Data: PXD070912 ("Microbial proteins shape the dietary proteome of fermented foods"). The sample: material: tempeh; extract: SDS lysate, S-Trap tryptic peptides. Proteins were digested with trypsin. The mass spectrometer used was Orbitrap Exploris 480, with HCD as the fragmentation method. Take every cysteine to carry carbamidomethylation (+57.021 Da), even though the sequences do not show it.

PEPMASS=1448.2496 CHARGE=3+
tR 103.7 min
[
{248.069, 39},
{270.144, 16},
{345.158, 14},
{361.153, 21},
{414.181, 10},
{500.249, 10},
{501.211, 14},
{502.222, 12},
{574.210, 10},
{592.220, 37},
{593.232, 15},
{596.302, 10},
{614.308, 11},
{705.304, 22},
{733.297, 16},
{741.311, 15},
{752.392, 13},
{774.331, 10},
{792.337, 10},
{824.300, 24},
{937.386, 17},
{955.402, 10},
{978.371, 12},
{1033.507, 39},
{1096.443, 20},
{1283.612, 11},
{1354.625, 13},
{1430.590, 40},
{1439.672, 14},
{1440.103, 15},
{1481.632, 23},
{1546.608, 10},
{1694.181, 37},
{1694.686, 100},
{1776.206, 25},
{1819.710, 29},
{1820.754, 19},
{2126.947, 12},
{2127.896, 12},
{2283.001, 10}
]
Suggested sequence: SCICALSYPAQ(deam)CFCVDITDFCYEPCKPSEDDKENY
How sure: 30%
Other candidates: anything else [70%]
Peak labels:
1096.443  y9+
1481.632  y12+ +PCK
741.311  y12++
1694.686  y27++
1776.206  y28++ +Y
1819.710  y29++ +S
248.069  b2+ +SC
361.153  b3+ +I
592.220  b5+ +CA
705.304  b6+ +L
792.337  b7+ +S
955.402  b8+ +Y
574.210  b5-H2O+
774.331  b7-H2O+
937.386  b8-H2O+
345.158  internal ICA